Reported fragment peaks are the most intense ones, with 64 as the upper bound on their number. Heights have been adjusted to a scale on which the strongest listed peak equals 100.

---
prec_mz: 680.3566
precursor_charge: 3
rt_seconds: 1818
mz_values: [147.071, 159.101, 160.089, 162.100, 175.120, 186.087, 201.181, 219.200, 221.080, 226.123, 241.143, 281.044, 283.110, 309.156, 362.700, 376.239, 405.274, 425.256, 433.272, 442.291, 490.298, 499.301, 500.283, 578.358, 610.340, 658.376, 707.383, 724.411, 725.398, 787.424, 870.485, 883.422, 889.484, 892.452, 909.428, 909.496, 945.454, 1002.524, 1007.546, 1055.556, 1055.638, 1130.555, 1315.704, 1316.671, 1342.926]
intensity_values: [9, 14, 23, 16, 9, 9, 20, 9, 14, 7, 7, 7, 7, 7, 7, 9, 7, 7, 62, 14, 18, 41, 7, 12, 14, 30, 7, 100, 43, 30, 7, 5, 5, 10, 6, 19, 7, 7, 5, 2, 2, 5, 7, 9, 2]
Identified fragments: 175.120 [y1], 186.087 [internal-GQ], 405.274 [a1], 425.256 [y4-17], 433.272 [b1], 490.298 [b2], 499.301 [y5], 610.340 [y6-17], 658.376 [b4], 707.383 [y7-17], 724.411 [y7], 787.424 [b5], 892.452 [y9-17], 909.496 [y9], 1002.524 [b8], 1130.555 [b9]
Possible peptides:
1. [iTRAQ8plex]-QGPAETGGQGQPQGPGLR (0.99)
Mass error: -0.9 ppm
Bond coverage: 9 of 17
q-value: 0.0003
From protein: Protein SCO2 homolog, mitochondrial (SCO2, O43819)
Position in protein: 41-58
Protein's organism: Homo sapiens
Observed mass: 2038.048 Da

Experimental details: Biological source: Homo sapiens. Sample details: strain: Calu-3; material: cells. Protease for the digest: trypsin. MS/MS acquired on TripleTOF 5600.